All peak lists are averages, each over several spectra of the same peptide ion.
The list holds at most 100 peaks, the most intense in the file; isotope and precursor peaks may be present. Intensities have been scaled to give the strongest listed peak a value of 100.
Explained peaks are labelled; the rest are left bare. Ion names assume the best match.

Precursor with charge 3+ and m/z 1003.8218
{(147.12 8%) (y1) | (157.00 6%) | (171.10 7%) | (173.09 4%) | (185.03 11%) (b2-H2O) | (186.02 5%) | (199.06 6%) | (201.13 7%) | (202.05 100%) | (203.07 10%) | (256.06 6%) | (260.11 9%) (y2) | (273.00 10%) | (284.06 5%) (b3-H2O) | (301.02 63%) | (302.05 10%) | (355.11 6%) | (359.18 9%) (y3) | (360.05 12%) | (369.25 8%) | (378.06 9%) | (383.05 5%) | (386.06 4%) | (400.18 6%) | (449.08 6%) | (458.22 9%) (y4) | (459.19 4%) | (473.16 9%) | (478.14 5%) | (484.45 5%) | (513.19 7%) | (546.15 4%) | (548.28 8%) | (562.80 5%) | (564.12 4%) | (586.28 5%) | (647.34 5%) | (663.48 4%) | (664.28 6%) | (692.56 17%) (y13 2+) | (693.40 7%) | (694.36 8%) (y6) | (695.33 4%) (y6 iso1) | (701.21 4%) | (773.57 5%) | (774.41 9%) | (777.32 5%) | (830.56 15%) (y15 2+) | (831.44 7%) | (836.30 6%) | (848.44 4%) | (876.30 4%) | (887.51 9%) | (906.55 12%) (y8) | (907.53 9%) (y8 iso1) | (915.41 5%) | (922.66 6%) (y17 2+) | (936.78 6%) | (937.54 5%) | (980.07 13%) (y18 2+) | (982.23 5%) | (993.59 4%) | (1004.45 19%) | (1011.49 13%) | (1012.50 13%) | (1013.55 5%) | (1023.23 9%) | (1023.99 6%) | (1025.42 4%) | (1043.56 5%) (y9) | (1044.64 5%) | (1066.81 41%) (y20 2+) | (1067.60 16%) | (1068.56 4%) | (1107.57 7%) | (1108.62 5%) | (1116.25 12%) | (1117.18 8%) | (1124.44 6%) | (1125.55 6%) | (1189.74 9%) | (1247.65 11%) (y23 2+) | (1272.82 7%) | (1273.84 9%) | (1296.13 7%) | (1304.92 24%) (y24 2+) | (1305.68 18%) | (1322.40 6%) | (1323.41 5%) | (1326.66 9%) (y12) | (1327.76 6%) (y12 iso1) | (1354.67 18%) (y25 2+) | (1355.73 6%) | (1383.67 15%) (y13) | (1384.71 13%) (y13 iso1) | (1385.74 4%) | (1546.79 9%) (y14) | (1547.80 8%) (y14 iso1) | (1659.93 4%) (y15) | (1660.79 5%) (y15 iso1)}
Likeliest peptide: SN(deam)VVDDM(ox)VSSN(deam)AILYGPGEHPDHVVVIK
Reliability: 0.99
Mods: deamidation on N2, oxidation on M7 and deamidation on N11; Molecular formula: C131H205N33O46S; Theoretical neutral mass: 3008.4437 Da; Share of listed intensity explained: 32%; Backbone bonds with an ion: 17 of 27; Order not shown by the fragments: S1-V3, D6-V8, A12-I13, P17-E19, P21-D22, H23-V24

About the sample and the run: Origin (species): Zea mays. Fragmentation = HCD. Fragments were measured at unit resolution, so match them within 0.5 m/z.